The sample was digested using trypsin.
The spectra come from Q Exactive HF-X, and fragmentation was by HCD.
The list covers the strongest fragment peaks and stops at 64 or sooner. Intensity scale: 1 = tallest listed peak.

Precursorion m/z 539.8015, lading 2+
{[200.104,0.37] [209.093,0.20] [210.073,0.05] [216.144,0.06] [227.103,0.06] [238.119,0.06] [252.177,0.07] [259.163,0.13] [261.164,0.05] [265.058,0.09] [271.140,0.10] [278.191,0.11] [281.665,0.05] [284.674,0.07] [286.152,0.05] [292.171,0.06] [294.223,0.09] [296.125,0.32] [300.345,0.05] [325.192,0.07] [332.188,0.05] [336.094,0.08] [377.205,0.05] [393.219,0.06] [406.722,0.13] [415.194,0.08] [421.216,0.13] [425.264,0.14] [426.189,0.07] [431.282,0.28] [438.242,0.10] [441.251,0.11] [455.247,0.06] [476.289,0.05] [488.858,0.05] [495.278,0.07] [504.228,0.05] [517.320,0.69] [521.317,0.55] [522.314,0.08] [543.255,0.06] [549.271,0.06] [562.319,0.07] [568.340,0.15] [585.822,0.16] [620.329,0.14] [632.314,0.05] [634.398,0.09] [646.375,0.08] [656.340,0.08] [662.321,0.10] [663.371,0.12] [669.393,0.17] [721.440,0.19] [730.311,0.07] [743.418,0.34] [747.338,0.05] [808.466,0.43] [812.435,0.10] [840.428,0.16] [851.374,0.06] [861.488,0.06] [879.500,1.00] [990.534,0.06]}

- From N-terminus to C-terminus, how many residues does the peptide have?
  It has 11 residues.

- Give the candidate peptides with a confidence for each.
  AQASSIPVGSR[+6.0201] (0.99)

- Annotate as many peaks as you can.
  y9 at 879.500; y5 at 521.317; y8 at 808.466; b2 at 200.104; y7 at 721.440; b3 at 271.140; y6 at 634.398; y3 at 325.192; y10-H2O 2+ at 495.278; y9-H2O at 861.488; y10-NH3 at 990.534; y5 2+ at 261.164

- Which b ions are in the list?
  b2 and b3.

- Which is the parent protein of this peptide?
  Tubulin-folding cofactor B (TBCB, Q99426), residues 154 to 164.

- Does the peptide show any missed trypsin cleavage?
  Count: 0.